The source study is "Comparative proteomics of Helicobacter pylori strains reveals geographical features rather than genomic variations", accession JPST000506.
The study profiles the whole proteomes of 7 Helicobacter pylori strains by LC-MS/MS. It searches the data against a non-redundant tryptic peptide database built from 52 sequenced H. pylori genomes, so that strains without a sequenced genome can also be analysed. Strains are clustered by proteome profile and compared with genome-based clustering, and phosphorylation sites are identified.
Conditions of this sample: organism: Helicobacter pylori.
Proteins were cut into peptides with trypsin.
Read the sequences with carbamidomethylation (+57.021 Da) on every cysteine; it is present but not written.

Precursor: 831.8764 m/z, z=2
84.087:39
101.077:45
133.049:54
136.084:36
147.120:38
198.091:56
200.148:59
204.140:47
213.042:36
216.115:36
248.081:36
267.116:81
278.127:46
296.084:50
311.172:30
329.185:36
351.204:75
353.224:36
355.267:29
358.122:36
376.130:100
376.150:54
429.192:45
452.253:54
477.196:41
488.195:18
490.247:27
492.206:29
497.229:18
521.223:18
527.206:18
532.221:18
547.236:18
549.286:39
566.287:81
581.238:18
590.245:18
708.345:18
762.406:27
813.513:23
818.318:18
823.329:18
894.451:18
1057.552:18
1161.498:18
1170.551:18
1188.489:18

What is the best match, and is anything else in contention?
- CSQVMYNTINTFGK 0.99

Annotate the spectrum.
ion	m/z
y2	204.140
int(NTI-H2O)	311.172
int(NTI)	329.185
y3	351.204
b3-H2O	358.122
b3	376.130
y4	452.253
y5-NH3	549.286
y5	566.287
y12++	708.345
y7-H2O	762.406
y8	894.451
y9	1057.552
y10-H2O	1170.551

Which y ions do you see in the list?
y2, y3, y4, y5, y8, y9 and y12.

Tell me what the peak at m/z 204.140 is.
m/z 204.140: y2, the last 2 residues (GK), charge 1+.